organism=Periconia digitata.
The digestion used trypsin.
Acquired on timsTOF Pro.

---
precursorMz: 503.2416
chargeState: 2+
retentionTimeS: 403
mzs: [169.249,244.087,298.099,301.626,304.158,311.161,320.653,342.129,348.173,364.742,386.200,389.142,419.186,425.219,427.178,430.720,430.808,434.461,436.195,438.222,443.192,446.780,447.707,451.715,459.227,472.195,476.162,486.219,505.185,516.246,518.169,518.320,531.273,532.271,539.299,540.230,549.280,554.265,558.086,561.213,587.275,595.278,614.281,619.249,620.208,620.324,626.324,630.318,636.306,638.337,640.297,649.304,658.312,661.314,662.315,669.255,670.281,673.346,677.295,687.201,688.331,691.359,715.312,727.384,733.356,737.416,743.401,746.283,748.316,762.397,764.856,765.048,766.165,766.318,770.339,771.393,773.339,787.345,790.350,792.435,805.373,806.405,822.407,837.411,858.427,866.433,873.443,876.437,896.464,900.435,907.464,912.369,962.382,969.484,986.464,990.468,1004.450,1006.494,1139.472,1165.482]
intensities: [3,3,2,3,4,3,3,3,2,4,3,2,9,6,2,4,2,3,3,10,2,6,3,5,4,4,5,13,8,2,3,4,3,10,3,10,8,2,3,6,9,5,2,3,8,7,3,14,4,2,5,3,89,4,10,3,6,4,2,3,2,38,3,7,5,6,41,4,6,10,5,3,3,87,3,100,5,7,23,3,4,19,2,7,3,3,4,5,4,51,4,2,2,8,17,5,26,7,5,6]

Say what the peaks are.
* 320.653 = b6-H2O^2
* 348.173 = y3
* 386.200 = b7^2
* 486.219 = b4
* 587.275 = b5
* 630.318 = a6
* 640.297 = b6-H2O
* 649.304 = y6
* 658.312 = b6
* 743.401 = a7
* 771.393 = b7
* 900.435 = b8

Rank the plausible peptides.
{"AREETALES": 0.85}

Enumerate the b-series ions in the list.
b4, b5, b6, b7 and b8.

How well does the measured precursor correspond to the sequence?
Since the calculated m/z is 503.2460, the error works out to -8.7 ppm.

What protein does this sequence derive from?
Uncharacterized protein (PDIGIT_LOCUS14181, A0A9W4UV91), residues 77 to 85.